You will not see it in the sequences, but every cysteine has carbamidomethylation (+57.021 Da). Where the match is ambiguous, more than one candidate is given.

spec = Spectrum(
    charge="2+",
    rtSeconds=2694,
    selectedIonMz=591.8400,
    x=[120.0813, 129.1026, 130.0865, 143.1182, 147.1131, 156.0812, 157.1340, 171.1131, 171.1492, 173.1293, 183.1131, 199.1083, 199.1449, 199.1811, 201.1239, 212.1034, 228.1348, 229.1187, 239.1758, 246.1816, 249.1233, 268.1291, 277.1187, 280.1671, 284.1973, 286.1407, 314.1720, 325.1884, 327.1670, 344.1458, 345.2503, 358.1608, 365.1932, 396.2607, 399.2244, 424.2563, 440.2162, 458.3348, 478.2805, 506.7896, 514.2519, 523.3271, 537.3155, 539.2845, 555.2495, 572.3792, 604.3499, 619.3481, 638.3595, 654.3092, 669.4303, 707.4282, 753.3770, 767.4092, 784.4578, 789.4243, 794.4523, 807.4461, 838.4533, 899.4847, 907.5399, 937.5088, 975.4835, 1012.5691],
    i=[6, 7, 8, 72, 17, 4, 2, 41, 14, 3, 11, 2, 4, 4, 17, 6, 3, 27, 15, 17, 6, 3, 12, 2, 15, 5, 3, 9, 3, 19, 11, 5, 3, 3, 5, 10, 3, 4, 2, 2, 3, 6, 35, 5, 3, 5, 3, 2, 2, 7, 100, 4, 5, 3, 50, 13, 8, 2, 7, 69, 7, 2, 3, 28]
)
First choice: GLLDDPNLVVK
Match probability: 0.99
Calculated monoisotopic mass: 1181.6656 Da | Error: -0.1 ppm | Cleavages seen: 9 of 10 | Source protein: Phosphatidate phosphatase LPIN3 (LPIN3, Q9BQK8) | Measured neutral mass: 1181.665 Da | Residues the ladder does not order: G1-L2
Ions assigned:
  129.1026 y(1)-H2O
  130.0865 y(1)-NH3
  143.1182 a(2)
  147.1131 y(1)
  171.1131 b(2)
  171.1492 int VV-CO
  199.1449 int VV
  201.1239 int LD-CO
  212.1034 int PN
  228.1348 int NL
  229.1187 int LD
  246.1816 y(2)
  284.1973 b(3)
  325.1884 int PNL
  344.1458 int LDD
  345.2503 y(3)
  399.2244 b(4)
  424.2563 int PNLV
  440.2162 int DPNL
  458.3348 y(4)
  506.7896 y(9)++
  514.2519 b(5)
  523.3271 int PNLVV
  572.3792 y(5)
  669.4303 y(6)
  784.4578 y(7)
  899.4847 y(8)
  937.5088 b(9)
  1012.5691 y(9)

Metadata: The sample material stems from Homo sapiens. Fragmentation type: HCD.